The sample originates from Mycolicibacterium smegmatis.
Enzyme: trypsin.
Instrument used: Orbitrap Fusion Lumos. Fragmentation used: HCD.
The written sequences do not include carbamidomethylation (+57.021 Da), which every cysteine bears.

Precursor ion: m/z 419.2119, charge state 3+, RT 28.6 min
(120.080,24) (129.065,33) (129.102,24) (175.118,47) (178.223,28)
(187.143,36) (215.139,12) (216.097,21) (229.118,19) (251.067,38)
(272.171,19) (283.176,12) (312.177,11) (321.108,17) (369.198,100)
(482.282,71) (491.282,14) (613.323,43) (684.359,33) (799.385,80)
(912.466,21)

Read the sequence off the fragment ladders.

Precursor neutral mass is 1254.614 Da (m/z 419.2119, charge state 3+).

y ions: C-terminus first, starting mass water plus a proton (19.018):
y1 175.118: +156.100 = R
y2 312.177: +137.059 = H
y3 369.198: +57.021 = G
y4 482.282: +113.084 = L/I
y5 613.323: +131.041 = M
y6 684.359: +71.036 = A
y7 799.385: +115.026 = D
y8 912.466: +113.081 = L/I
What is left from the last y ion to MH+: 343.16 = a gap that this step does not resolve

From these steps alone: <gap 343.16>LDAMLGHR. I and L are not distinguished.

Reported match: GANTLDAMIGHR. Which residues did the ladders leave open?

- GANT: calculated 343.149, observed 343.16
Total: 1254.614 Da calculated, 1254.614 Da from the precursor.

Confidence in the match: 0.99
Marked peaks: 129.07 b2, 175.12 y1, 187.14 TL-CO internal, 215.14 TL internal, 216.10 NT internal, 229.12 LD internal, 312.18 y2, 369.20 y3, 482.28 y4, 613.32 y5, 684.36 y6, 799.39 y7, 912.47 y8